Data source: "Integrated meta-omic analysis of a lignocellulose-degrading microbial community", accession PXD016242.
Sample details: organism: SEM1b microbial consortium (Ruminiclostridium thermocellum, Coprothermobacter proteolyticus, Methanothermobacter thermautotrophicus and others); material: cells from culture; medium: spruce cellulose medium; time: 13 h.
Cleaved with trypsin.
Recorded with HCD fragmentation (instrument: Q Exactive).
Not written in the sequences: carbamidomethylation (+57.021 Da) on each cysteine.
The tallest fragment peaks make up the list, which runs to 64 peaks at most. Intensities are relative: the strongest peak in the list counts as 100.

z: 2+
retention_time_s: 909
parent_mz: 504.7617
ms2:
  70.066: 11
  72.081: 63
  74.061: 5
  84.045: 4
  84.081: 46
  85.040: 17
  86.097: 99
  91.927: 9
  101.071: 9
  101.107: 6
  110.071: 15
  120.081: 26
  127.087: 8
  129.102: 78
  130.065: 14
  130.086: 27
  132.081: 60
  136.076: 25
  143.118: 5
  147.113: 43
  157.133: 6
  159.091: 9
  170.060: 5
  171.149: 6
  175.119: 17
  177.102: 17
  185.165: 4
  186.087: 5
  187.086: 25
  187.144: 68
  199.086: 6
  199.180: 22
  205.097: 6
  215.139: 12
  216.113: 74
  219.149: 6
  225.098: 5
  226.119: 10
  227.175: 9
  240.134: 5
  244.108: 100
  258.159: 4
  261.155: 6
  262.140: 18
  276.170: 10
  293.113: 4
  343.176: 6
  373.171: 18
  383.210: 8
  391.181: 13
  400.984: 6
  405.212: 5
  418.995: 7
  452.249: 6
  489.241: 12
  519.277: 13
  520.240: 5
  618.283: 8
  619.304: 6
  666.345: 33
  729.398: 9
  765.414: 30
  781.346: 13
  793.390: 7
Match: GWVFKEDK
Confidence in the match: confident, 99%
Elemental formula: C48H69N11O13; Calculated monoisotopic mass: 1007.5076 Da; Error: +1.2 ppm; Bonds covered: 6 of 7; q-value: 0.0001; Measured neutral mass: 1007.509 Da
Peak labels: imm. V = 72.081 | imm. E-H2O = 84.045 | imm. K-NH3 = 84.081 | imm. K = 101.107 | imm. F = 120.081 | y1-H2O = 129.102 | y1-NH3 = 130.086 | y1 = 147.113 | imm. W = 159.091 | a2 = 216.113 | b2 = 244.108 | y2 = 262.140 | b3 = 343.176 | y3-H2O = 373.171 | y6^2+ = 383.210 | y3 = 391.181 | internal FKE = 405.212 | y4 = 519.277 | internal FKED = 520.240 | y5 = 666.345 | y6 = 765.414